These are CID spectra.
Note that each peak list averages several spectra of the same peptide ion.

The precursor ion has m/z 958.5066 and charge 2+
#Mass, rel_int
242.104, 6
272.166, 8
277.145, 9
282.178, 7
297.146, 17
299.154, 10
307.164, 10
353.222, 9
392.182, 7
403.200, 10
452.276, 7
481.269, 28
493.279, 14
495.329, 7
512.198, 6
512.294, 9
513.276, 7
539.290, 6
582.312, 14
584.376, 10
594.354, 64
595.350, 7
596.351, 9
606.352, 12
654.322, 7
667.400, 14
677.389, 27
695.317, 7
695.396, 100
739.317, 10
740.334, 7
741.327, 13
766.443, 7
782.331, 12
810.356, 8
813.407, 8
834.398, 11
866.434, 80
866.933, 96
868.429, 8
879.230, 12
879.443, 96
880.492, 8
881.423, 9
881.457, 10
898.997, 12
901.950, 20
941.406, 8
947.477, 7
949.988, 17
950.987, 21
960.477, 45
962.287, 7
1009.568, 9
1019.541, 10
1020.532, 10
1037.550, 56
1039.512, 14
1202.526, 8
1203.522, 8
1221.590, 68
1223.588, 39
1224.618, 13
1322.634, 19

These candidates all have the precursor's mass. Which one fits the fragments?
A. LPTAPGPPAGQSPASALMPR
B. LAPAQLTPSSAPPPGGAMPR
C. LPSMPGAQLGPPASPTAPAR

B.

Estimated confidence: confident
Peak assignments: [(695.40, "b7+"), (879.44, "y9+"), (866.93, "y18++ iso1"), (866.43, "y18++"), (1221.59, "y13+"), (594.35, "b6+"), (1037.55, "b11+"), (481.27, "b5+"), (677.39, "b7-H2O+"), (901.95, "y19++"), (1322.63, "y14+"), (949.99, "prec-NH3++"), (667.40, "a7+"), (1019.54, "b11-H2O+"), (403.20, "y3+"), (1020.53, "b11-NH3+"), (1009.57, "a11+"), (272.17, "y2+"), (282.18, "b3+"), (595.35, "b6+ iso1")]